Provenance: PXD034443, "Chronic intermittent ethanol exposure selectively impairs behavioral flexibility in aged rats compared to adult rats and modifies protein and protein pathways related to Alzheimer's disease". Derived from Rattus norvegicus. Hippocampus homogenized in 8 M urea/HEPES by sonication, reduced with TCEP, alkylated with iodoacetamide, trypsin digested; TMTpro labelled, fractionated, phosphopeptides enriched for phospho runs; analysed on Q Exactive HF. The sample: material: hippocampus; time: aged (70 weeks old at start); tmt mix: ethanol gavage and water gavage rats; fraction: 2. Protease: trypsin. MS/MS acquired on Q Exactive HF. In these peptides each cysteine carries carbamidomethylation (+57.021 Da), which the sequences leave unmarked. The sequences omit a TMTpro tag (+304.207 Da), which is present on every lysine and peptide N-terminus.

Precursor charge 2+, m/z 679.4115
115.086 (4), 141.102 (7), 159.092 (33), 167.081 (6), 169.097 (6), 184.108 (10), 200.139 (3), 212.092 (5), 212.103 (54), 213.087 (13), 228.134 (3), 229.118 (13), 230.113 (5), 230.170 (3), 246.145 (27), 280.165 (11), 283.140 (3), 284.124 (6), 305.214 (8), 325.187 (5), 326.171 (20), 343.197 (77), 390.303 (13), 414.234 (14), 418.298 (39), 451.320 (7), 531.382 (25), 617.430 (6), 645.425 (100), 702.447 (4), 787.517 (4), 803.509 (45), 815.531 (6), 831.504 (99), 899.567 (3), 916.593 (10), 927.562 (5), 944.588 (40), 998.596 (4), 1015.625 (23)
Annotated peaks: y2 +NL at 246.145; y3 +P at 343.197; y4 +A at 414.234; b1 +I at 418.298; b2 +L at 531.382; b3 +N at 645.425; b4 +W at 831.504; b5 +I at 944.588; b6 +A at 1015.625; y2-H2O at 228.134; y2-NH3 at 229.118; y3-H2O at 325.187; y3-NH3 at 326.171; b5-NH3 at 927.562; b6-NH3 at 998.596; a1 at 390.303; a3 at 617.430; a4 at 803.509; a5 at 916.593; int(AP-CO) at 141.102; int(AP) at 169.097; int(PN-CO) at 184.108; int(PN) at 212.103; int(APN) at 283.140; W immonium at 159.092; intact tag at 305.214
Proposed peptide: ILNWIAPNL (0.99)
Formula: C59[13C]7H105N13[15N]2O15
Precursor mass error: -0.4 ppm
Matched intensity: 90%
Backbone bonds with an ion: 7 of 8
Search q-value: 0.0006
Protein: Mitochondrial carnitine/acylcarnitine carrier protein (Slc25a20, P97521)
Location: 293-301
Protein's organism: Rattus norvegicus
Stretches of unproven order: N8-L9